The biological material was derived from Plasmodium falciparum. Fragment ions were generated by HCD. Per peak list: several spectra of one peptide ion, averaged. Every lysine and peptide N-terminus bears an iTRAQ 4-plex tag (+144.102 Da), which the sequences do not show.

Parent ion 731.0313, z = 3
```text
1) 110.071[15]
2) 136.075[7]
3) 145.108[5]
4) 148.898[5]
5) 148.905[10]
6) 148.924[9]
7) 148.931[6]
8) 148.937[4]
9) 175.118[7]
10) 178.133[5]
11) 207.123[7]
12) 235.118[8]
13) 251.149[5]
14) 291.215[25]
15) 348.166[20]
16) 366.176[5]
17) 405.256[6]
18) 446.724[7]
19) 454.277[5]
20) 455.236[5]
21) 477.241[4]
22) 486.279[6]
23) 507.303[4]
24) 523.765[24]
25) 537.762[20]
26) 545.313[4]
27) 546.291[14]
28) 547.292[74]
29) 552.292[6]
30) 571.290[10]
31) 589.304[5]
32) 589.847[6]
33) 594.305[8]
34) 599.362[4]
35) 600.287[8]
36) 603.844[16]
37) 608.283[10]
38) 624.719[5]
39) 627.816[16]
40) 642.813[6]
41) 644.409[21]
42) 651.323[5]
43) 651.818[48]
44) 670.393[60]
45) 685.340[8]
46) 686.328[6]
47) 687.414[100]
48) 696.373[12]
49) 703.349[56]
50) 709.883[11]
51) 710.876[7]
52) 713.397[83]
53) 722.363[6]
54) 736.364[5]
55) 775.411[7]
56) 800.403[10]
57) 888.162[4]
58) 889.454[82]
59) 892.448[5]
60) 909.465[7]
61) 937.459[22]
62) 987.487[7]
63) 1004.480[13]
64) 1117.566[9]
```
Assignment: TNQTNPHHLDPAIMNSTR
Estimated confidence: 99%
Next best: none
Bonds covered: 10 of 17
Fragment annotation: 110.071 (immonium H), 145.108 (whole tag), 175.118 (y1), 366.176 (int. HLD), 477.241 (y4), 537.762 (b8++), 571.290 (b4-H2O), 589.304 (b4), 594.305 (b9++), 600.287 (int. PHHLD), 608.283 (y5), 627.816 (y11++), 642.813 (b10-H2O++), 651.818 (b10++), 685.340 (b5-H2O), 686.328 (b5-NH3), 703.349 (b5), 736.364 (y13-NH3++), 800.403 (b6), 889.454 (y8), 909.465 (a7), 937.459 (b7), 1004.480 (y9), 1117.566 (y10)